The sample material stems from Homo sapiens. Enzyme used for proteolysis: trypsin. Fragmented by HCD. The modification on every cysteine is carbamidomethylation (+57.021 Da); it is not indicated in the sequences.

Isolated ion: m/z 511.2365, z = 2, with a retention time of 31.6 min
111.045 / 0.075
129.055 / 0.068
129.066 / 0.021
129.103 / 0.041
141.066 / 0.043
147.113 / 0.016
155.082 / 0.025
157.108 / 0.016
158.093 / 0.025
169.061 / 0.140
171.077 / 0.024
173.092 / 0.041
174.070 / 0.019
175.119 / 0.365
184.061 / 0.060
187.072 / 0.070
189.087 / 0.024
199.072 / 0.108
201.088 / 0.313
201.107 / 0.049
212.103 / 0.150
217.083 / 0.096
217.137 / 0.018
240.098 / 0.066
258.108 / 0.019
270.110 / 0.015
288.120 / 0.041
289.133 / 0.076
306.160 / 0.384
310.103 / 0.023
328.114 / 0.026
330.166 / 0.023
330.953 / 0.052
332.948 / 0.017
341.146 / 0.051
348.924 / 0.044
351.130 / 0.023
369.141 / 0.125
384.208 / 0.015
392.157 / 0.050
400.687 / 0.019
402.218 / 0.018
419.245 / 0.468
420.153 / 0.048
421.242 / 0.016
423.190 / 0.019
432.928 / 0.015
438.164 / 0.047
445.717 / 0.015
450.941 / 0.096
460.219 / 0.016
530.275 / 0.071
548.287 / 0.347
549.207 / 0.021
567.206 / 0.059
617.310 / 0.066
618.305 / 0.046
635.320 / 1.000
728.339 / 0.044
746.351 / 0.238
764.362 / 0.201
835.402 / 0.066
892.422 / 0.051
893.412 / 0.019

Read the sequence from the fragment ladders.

The neutral mass of the precursor (m/z 511.2365, 2+) is 1020.458 Da.

y ladder, read from the C-terminal end, beginning with water plus a proton (19.018):
y1 175.119: +156.101 = R
y2 306.160: +131.041 = M
y3 419.245: +113.085 = L/I
y4 548.287: +129.042 = E
y5 635.320: +87.033 = S
y6 764.362: +129.042 = E
y7 835.402: +71.040 = A
y8 892.422: +57.020 = G
Remainder from the last y ion to MH+: 129.04 = E

b ladder as read from the N-terminus, with a proton (1.007) as the base:
b? 187.072: +186.065 = possibly W, or A + D, or E + G (order not shown)
b? 258.108: +71.036 = A

EGAESELMR matches; calculated mass 1020.455 Da. Telling L from I takes more than these masses.

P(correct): 99%
Ion assignments:
* 129.066 = int GA
* 157.108 = y1-H2O
* 158.093 = y1-NH3
* 169.061 = b2-H2O
* 173.092 = int AE-CO
* 175.119 = y1
* 187.072 = b2
* 189.087 = int ES-CO
* 199.072 = int ES-H2O
* 201.088 = int AE
* 217.083 = int ES
* 240.098 = b3-H2O
* 258.108 = b3
* 270.110 = int AES-H2O
* 288.120 = int AES
* 289.133 = y2-NH3
* 306.160 = y2
* 330.166 = int SEL
* 369.141 = b4-H2O
* 402.218 = y3-NH3
* 419.245 = y3
* 530.275 = y4-H2O
* 548.287 = y4
* 617.310 = y5-H2O
* 635.320 = y5
* 746.351 = y6-H2O
* 764.362 = y6
* 835.402 = y7
* 892.422 = y8